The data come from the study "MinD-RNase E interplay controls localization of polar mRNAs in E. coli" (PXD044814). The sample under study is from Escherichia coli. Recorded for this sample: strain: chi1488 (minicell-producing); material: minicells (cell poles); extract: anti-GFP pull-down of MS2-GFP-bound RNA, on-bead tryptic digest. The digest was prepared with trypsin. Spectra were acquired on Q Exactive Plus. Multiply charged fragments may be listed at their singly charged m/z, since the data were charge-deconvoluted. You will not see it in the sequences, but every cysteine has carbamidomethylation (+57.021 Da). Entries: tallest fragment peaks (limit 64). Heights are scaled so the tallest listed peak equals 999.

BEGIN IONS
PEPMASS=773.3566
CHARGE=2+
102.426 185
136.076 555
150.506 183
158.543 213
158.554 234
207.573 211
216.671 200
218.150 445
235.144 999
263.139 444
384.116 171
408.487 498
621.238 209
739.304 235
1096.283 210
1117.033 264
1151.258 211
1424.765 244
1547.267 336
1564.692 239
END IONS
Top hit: YVEDNYATKEDAK (0.60)
Identified fragments: 218.150 y2, 263.139 b2, 235.144 a2, 136.076 Imm-Y